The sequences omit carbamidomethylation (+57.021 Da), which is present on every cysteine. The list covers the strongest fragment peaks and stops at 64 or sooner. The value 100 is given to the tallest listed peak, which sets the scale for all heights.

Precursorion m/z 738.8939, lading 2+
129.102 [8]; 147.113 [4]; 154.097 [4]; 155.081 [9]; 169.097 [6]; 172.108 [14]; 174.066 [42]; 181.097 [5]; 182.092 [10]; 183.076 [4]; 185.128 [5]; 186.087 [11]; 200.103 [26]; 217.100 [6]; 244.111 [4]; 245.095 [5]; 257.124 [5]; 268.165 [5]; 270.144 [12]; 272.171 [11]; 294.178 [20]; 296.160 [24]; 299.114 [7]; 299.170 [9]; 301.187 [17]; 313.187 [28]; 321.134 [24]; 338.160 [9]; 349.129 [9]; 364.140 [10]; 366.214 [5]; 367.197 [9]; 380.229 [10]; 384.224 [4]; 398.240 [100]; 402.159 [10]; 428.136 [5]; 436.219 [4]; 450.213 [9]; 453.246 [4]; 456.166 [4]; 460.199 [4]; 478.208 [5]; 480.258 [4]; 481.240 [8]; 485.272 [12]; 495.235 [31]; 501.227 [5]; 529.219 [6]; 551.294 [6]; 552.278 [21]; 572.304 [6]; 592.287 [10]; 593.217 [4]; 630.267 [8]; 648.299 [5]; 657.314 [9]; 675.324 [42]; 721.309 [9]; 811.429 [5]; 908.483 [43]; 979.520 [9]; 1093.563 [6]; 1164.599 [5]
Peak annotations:
147.113,y1
301.187,y3
398.240,y4
485.272,y5
572.304,y6
811.429,y9
908.483,y10
979.520,y11
1093.563,y12
1164.599,y13
200.103,b2
313.187,b3
384.224,b4
129.102,y1-H2O
380.229,y4-H2O
182.092,b2-H2O
183.076,b2-NH3
296.160,b3-NH3
366.214,b4-H2O
367.197,b4-NH3
480.258,b5-H2O
481.240,b5-NH3
551.294,b6-H2O
552.278,b6-NH3
172.108,a2
155.081,internal PG
169.097,internal AP
185.128,internal AL
186.087,internal AN
257.124,internal ANA
299.170,internal LAN
Peptide: QALANAPAPASSPPGK
Probability: 99%
Alternative assignments: none
Calculated mass: 1475.7732 Da | Precursor error: +0.0 ppm | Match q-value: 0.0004 | Protein: Ribosome-binding protein 1 isoform X1 (LOC118275350, A0A9R0DQW3) | Neutral mass: 1475.773 Da

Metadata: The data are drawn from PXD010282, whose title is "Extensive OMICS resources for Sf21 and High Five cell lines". Species in the dataset: Spodoptera frugiperda and Trichoplusia ni. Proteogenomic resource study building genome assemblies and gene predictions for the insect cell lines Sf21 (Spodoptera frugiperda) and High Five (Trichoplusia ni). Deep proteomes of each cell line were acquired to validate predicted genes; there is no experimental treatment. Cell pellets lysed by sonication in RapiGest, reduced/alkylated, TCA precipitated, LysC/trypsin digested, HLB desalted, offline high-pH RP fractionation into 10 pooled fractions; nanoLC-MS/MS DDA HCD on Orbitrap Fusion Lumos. Sample conditions: strain: Sf21; material: cells; extract: tryptic peptides, high pH reversed-phase prefractionated; method: MaxQuant Andromeda peak list, HCD FTMS. Protein digestion was performed with trypsin. Note that fragments of known charge are reported as if singly charged.